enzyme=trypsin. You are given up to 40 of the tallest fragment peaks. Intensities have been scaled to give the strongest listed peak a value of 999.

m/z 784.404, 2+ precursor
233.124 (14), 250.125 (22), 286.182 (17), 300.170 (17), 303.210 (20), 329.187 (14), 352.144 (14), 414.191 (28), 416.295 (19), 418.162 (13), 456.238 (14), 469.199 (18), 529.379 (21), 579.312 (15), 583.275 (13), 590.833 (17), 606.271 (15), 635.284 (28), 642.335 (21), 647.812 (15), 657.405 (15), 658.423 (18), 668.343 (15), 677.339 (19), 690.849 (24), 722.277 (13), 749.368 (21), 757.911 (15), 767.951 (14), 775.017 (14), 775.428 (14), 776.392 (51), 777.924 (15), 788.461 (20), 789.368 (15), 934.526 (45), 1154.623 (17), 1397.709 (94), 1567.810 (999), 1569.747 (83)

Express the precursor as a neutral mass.
The expression (m/z − 1.00728) × 2 evaluates to 1566.793 Da.

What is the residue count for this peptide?
13 amino acid residues.

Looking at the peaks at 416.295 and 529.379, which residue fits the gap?
A difference of 113.084 is observed; it matches leucine or isoleucine (L/I), residue mass 113.084.

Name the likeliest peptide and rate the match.
AVNEGYFEELIRK 0.99

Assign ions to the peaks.
  1567.81 precursor
  1397.71 y11
  934.53 y7
  414.19 b4
  690.85 y11-NH3^2
  529.38 y4
  642.34 y10^2
  303.21 y2
  416.30 y3
  658.42 y5
  286.18 y2-NH3
  1154.62 y9

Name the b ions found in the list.
b4.

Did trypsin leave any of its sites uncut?
Missed after R12; count 1.

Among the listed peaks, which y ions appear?
y2, y3, y4, y5, y7, y9, y10 and y11.

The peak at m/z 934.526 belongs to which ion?
It is y7 at m/z 934.526: the last 7 residues (FEELIRK), charge 1+.